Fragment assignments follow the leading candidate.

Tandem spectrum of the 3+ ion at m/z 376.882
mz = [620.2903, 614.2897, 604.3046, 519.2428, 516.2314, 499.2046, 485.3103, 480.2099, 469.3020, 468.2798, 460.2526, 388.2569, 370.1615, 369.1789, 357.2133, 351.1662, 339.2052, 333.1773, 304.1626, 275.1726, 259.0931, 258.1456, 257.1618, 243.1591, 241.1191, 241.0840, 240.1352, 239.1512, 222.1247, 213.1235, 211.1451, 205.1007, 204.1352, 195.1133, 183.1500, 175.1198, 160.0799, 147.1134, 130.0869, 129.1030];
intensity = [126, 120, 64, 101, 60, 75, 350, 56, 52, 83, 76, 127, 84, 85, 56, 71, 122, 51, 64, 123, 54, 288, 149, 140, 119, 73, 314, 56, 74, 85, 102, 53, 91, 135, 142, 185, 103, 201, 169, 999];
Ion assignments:
m/z 129.1030: y1-H2O
m/z 485.3103: y4
m/z 240.1352: b2-H2O
m/z 258.1456: b2
m/z 147.1134: y1
m/z 130.0869: y1-NH3
m/z 257.1618: y2-H2O
m/z 183.1500: internal PL-CO
m/z 243.1591: y4^2
m/z 388.2569: y3
m/z 275.1726: y2
m/z 339.2052: internal PLQ
m/z 241.1191: b2-NH3
m/z 211.1451: internal PL
m/z 369.1789: b3-H2O
m/z 370.1615: b3-NH3
m/z 468.2798: y4-NH3
m/z 499.2046: b4-NH3
m/z 241.0840: internal EE-H2O
m/z 516.2314: b4
m/z 259.0931: internal EE
Proposed peptide: KEEEKPLQK
Chance of being right: 99%
PTMs: none
Share of listed intensity explained: 70%
Bonds covered: 6 of 8
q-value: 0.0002
Residues whose order the peaks leave open: K1-E2

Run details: This sample is of Homo sapiens origin. Sample details: strain: HEK293T; material: cells; genotype: SFB tag knock-in at endogenous RIF1 N-terminus; treatment: bait: SFB-RIF1; extract: chromatin fraction, tandem affinity purification. The sample was digested using trypsin. Tandem mass spectra were obtained on Q Exactive HF by means of HCD fragmentation.